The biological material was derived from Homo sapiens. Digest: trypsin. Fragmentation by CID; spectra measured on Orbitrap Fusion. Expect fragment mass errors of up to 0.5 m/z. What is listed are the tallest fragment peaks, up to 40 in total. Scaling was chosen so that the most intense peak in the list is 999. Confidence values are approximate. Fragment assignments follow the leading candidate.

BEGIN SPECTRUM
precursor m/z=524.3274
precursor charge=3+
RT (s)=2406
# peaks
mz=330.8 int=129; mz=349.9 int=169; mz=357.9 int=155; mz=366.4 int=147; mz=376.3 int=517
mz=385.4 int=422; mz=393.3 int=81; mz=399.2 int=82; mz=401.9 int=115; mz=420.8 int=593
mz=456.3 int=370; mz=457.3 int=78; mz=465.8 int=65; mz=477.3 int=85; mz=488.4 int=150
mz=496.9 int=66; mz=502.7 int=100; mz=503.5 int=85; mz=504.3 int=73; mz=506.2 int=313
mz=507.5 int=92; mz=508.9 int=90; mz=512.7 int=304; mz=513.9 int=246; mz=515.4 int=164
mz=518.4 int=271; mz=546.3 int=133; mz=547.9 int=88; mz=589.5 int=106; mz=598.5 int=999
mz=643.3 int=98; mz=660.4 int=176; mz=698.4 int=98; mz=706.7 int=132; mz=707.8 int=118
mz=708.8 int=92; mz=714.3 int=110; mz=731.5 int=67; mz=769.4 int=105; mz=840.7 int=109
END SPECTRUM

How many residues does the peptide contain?
Residues: 11.

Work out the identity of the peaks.
m/z 376.3: y1 +K(+229.16)
m/z 546.3: y2 +K(+42.01)
m/z 660.4: y3 +N
m/z 330.8: y3++
m/z 731.5: y4 +A
m/z 366.4: y4++
m/z 401.9: y5++ +A
m/z 698.4: b5
m/z 349.9: b5++
m/z 769.4: b6 +A
m/z 385.4: b6++
m/z 420.8: b7++ +A
m/z 456.3: b8++ +A
m/z 598.5: b10++ +NK(+42.01)
m/z 643.3: y3-NH3
m/z 589.5: b10-H2O++
m/z 518.4: prec-H2O+++

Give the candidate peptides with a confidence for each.
(+229.16)-IAGQVAAANK(+42.01)K(+229.16)
How sure: high, 99%
Runners-up: none

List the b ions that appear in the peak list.
b5, b6, b7, b8 and b10.